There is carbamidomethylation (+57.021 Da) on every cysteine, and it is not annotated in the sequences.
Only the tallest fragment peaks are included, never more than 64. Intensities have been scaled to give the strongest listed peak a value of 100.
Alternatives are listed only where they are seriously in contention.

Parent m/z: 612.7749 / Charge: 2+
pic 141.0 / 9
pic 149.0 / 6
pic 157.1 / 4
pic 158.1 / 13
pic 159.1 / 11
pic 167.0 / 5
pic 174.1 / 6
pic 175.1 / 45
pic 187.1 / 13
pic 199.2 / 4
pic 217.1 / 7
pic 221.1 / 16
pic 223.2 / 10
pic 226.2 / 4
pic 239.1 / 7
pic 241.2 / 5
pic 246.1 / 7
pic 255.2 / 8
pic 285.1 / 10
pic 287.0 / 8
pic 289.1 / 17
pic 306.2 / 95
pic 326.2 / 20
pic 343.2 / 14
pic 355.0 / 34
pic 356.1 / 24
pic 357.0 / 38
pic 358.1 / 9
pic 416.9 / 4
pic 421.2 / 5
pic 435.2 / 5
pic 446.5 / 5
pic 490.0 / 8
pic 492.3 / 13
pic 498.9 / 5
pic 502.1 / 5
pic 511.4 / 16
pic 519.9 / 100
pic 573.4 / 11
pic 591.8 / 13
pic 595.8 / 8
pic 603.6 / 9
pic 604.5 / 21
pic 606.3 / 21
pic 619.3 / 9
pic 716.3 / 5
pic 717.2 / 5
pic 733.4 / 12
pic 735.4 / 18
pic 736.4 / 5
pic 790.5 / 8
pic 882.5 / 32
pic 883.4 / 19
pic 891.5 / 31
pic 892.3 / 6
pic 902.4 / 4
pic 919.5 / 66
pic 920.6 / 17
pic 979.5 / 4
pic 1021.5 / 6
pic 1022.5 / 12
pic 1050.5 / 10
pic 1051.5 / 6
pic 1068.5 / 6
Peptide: ADRFENGEMR, 0.99
Calculated monoisotopic mass: 1223.5353 Da
Mass error: -0.1 ppm
Backbone bonds with an ion: 8 of 9
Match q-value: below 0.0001
Protein match: Flavin-containing monooxygenase FMO (MSMEI_1641, I7FGZ2)
Protein positions: 261-270
Neutral mass: 1223.535 Da
Residues the ladder does not order: A1-D2
Fragment annotation:
y1-H2O: 157.1
y1-NH3: 158.1
y1: 175.1
b2: 187.1
y2-NH3: 289.1
y2: 306.2
b3-NH3: 326.2
b3: 343.2
y3: 435.2
y4: 492.3
y8^2+: 519.9
y5: 606.3
b5: 619.3
b6-NH3: 716.3
b6: 733.4
y6: 735.4
y6 isotope: 736.4
b7: 790.5
y7: 882.5
y7 isotope: 883.4
b8-NH3: 902.4
b8: 919.5
b8 isotope: 920.6
y8-NH3: 1021.5
a9: 1022.5
b9: 1050.5
b9 isotope: 1051.5

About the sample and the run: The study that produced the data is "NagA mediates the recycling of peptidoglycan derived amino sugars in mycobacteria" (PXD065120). The biological source of the sample is Mycolicibacterium smegmatis. Digestion: trypsin. Acquisition instrument: Orbitrap Fusion. Low-resolution MS/MS; allow 0.5 m/z on fragment masses.